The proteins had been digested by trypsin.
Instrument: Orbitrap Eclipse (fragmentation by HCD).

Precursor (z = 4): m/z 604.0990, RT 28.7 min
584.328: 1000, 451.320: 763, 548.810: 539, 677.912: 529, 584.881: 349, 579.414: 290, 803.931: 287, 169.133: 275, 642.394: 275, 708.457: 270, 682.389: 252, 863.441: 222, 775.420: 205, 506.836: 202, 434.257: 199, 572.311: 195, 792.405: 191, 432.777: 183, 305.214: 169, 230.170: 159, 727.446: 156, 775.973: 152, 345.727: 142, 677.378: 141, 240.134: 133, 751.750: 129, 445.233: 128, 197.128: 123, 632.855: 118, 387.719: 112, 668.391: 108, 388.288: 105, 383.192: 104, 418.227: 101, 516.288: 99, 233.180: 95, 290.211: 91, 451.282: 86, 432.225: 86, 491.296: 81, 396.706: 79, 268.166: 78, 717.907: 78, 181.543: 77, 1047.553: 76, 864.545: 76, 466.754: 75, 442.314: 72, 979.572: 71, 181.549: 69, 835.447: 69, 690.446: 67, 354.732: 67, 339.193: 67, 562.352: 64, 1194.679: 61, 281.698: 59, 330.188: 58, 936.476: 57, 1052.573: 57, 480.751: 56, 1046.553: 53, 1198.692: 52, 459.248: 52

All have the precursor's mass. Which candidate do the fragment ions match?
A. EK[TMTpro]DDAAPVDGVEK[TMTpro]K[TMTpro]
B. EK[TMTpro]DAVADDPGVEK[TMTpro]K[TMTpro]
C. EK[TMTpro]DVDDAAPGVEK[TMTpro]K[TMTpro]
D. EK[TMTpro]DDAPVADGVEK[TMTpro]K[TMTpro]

Option D. Series b and y, matched ions: 13 for A, 7 for B, 7 for C and 16 for D.

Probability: 0.99
Fragment assignments: 451.320: y1 +K[TMTpro], 442.314: y2^2 +K[TMTpro], 506.836: y3^2 +E, 584.881: y5^2 +GV, 642.394: y6^2 +D, 677.912: y7^2 +A, 727.446: y8^2 +V, 775.973: y9^2 +P, 562.352: b2 +EK[TMTpro], 677.378: b3 +D, 339.193: b3^2, 792.405: b4 +D, 396.706: b4^2, 863.441: b5 +A, 432.225: b5^2, 480.751: b6^2 +P, 330.188: b3-H2O^2, 835.447: a5, 268.166: internal-APV, 383.192: internal-DAPV, 305.214: whole tag